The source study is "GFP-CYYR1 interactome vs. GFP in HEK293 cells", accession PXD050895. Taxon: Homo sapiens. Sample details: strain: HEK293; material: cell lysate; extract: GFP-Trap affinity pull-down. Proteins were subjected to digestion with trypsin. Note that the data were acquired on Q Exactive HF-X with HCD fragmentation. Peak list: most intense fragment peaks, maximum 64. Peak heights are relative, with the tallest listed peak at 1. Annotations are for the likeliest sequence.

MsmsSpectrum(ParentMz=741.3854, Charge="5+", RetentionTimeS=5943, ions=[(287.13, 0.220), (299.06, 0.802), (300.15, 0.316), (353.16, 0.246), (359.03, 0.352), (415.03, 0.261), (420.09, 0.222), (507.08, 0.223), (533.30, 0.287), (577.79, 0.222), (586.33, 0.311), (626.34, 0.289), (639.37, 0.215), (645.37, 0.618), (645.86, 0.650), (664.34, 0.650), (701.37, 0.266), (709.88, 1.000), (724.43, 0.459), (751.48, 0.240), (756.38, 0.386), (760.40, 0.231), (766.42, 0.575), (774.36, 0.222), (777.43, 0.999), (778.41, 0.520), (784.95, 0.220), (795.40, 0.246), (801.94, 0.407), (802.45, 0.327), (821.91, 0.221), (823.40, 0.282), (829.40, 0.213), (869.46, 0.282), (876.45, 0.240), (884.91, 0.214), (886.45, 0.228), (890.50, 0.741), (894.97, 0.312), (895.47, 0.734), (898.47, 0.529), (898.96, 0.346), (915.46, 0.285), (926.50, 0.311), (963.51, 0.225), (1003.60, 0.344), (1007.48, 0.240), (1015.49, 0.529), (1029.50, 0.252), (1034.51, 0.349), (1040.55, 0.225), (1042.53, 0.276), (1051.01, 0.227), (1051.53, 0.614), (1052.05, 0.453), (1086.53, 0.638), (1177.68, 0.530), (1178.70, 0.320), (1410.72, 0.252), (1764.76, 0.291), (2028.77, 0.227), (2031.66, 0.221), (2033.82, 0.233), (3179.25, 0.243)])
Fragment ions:
- 287.13: internal-TGQ
- 300.15: internal-LDA
- 533.30: y4
- 586.33: y10-NH3++
- 645.37: y11++
- 645.86: y11++ iso1
- 664.34: y5
- 701.37: y12-NH3++
- 709.88: y12++
- 760.40: y6-NH3
- 766.42: y13++
- 777.43: y6
- 801.94: y14++
- 890.50: y7
- 894.97: y16++
- 1003.60: y8
- 1015.49: b18++
- 1051.01: b19++
- 1086.53: b20++
Candidate: NSEGSLDRLYDTHITVLDAALETGQLIIMETRK
Reliability: probable, 90%
Theoretical neutral mass: 3701.8934 Da | Error: -0.8 ppm | Matched intensity: 39% | Protein match: Ubiquitin carboxyl-terminal hydrolase 11 (USP11, P51784) | Residues: 246-278 | Organism: Homo sapiens | Stretches of unproven order: N1-L17, T23-Q25, E30-K33